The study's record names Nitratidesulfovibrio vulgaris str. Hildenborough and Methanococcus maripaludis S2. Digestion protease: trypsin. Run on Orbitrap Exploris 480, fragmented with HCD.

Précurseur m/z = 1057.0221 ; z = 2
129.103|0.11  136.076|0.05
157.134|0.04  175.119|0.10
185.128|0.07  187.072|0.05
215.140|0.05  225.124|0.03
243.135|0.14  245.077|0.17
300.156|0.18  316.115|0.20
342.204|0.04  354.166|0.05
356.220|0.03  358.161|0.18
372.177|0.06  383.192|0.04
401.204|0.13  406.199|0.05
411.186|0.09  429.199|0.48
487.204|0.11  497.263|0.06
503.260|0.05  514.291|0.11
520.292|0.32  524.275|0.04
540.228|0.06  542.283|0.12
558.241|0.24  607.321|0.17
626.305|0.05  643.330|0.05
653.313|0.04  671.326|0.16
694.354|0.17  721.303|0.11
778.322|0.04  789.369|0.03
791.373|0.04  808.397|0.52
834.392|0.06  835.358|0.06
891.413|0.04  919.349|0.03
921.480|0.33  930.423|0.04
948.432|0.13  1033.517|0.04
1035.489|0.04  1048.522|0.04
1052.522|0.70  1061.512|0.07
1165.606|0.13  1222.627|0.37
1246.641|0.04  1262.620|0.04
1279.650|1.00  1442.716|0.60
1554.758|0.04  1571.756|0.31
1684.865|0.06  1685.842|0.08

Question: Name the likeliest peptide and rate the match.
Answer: IADELEYGGIMINSSPTFR
Estimated confidence: 99%

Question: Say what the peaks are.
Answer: 1279.650 [y12+] | 1052.522 [y9+] | 1442.716 [y13+] | 808.397 [y7+] | 429.199 [b4+] | 1222.627 [y11+] | 921.480 [y8+] | 520.292 [y4+] | 1571.756 [y14+] | 316.115 [int. ADE] | 358.161 [int. DEL] | 300.156 [b3+] | 607.321 [y5+] | 245.077 [int. DE] | 694.354 [y6+] | 671.326 [b6+] | 243.135 [int. EL] | 948.432 [b9+] | 1165.606 [y10+] | 401.204 [a4+] | 542.283 [b5+] | 487.204 [int. DELE] | 514.291 [a5+] | 175.119 [y1+] | 411.186 [b4-H2O+] | 185.128 [b2+] | 1061.512 [b10+] | 834.392 [b7+] | 372.177 [int. ELE] | 503.260 [y4-NH3+] | 643.330 [a6+] | 187.072 [int. AD] | 215.140 [int. EL-CO] | 136.076 [immonium Y] | 406.199 [int. LEY] | 354.166 [int. ELE-H2O] | 157.134 [a2+] | 791.373 [y7-NH3+] | 1033.517 [a10+] | 524.275 [b5-H2O+] | 930.423 [b9-H2O+] | 1035.489 [y9-NH3+] | 1262.620 [y12-NH3+] | 653.313 [b6-H2O+] | 891.413 [b8+] | 225.124 [int. EL-H2O]

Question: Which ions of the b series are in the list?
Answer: b2, b3, b4, b5, b6, b7, b8, b9 and b10.

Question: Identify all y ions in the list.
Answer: y1, y4, y5, y6, y7, y8, y9, y10, y11, y12, y13 and y14.

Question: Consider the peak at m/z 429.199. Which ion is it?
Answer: Identity of m/z 429.199: b4+ - the first 4 residues (IADE), charge 1+.